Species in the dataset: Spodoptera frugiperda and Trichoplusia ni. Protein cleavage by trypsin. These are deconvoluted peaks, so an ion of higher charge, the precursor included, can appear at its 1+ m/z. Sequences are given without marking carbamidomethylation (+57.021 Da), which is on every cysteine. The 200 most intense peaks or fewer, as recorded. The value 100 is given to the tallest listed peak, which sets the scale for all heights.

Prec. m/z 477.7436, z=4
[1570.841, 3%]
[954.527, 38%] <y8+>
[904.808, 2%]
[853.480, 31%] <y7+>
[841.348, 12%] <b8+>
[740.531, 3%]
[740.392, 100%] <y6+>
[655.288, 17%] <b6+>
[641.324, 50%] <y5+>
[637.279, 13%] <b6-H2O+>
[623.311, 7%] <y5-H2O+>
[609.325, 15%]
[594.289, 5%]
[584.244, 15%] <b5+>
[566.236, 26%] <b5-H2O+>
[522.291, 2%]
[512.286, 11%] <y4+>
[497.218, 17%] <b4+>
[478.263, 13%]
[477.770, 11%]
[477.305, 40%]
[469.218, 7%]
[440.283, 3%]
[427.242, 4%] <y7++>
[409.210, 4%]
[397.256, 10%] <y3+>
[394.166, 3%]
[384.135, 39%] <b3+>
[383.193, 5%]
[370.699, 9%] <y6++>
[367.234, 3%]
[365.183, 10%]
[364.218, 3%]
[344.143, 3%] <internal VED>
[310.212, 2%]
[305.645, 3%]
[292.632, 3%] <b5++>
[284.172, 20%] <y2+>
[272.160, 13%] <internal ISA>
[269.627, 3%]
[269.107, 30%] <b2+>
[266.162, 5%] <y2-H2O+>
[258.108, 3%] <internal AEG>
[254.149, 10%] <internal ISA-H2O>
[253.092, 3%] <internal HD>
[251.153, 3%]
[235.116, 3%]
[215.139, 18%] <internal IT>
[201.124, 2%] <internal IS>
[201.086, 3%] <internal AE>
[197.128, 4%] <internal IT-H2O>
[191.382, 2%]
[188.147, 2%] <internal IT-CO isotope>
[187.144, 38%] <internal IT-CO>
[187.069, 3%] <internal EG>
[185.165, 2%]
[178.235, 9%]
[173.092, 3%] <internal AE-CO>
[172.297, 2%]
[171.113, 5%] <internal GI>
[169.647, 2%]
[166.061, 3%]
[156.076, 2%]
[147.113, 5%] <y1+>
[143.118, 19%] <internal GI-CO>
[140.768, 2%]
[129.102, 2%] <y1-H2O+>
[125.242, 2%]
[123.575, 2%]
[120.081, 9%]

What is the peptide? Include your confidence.
MHDISAEGITLVEDIHK
Conf.: secure, 99%

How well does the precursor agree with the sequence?
The error is -0.3 ppm, given a calculated m/z of 477.7437.

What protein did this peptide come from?
Protein ROP isoform X1 (LOC118262527, A0A2H1WPV4, Spodoptera frugiperda), residues 47 to 63 (other genes whose proteins hold it: 1).